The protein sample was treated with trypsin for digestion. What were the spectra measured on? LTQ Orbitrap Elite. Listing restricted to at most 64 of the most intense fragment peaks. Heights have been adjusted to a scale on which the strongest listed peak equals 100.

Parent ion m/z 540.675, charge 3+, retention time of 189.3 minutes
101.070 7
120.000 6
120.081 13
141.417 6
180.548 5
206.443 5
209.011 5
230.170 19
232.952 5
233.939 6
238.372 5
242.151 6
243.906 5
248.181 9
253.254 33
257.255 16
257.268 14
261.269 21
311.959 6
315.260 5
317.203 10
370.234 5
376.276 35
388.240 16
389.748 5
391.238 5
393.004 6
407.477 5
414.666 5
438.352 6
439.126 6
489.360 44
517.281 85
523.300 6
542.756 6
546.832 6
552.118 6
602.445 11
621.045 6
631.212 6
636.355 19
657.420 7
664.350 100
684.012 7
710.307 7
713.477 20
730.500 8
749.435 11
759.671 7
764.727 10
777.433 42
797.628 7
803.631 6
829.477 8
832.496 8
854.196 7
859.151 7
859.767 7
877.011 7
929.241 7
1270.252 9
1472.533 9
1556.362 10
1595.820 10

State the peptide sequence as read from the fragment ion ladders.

Since the precursor at m/z 540.675 has charge 3+, its neutral mass is 1619.003 Da.

y series, C-terminal residue first, counted from water plus a proton (19.018):
y1 376.276: +357.258 = K(+229.16)
y2 489.360: +113.084 = L/I
y3 602.445: +113.085 = L/I
y4 730.500: +128.055 = Q
From the final y ion to the full peptide (MH+): 889.51 = a gap of unknown composition

The b ions, taken from the N-terminus, build up from a proton (1.007):
b1 317.203: +316.196 = S with the terminal +229.16
b2 388.240: +71.037 = A
b3 517.281: +129.041 = E
b4 664.350: +147.069 = F
b5 777.433: +113.083 = L/I

From b 777.433, y 730.500 and the neutral mass: 113.08 = L/I

[+229.1629]-SAEFLLQLLK[+229.1629], calculated mass 1619.006 Da, is the peptide that was matched. Telling L from I takes more than these masses.

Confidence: firm
Annotated peaks: 376.276: y1 | 489.360: y2 | 602.445: y3 | 730.500: y4 | 317.203: b1 | 388.240: b2 | 517.281: b3 | 664.350: b4 | 777.433: b5 | 713.477: y4-NH3 | 636.355: a4 | 749.435: a5 | 242.151: internal-LQ | 101.070: immonium Q | 120.081: immonium F | 230.170: intact tag